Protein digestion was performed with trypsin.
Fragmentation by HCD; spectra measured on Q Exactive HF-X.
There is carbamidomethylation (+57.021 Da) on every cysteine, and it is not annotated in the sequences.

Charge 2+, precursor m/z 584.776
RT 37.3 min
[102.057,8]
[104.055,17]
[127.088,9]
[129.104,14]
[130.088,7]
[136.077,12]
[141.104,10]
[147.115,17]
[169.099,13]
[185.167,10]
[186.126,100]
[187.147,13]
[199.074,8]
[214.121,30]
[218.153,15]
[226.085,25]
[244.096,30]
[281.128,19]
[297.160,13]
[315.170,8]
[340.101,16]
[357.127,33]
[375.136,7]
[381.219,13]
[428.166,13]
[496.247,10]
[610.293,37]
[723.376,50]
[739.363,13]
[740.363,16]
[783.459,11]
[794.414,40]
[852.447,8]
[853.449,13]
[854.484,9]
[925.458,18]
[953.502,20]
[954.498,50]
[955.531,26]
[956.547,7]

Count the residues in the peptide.
10 amino acid residues.

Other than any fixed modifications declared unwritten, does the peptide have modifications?
No reportable modification.

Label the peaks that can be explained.
723.38 is y6; 794.41 is y7; 610.29 is y5; 357.13 is b3-H2O; 244.10 is b2; 226.09 is b2-H2O; 925.46 is y8; 104.06 is immonium M; 147.12 is y1; 218.15 is y2; 129.10 is y1-H2O; 381.22 is y3; 428.17 is b4-H2O; 136.08 is immonium Y; 496.25 is y4; 102.06 is a1; 130.09 is y1-NH3; 375.14 is b3

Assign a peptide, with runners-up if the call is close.
ENMALNDYAK
ID confidence: 0.99
Runners-up: none found

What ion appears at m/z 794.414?
m/z 794.414 is labelled y7, which refers to the last 7 residues (ALNDYAK), charge 1+.

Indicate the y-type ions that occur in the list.
y1, y2, y3, y4, y5, y6, y7 and y8.

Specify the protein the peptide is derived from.
Ribosomal protein L11 methyltransferase (prmA, A0AAW9JRU0, Carnobacterium maltaromaticum), residues 216 to 225.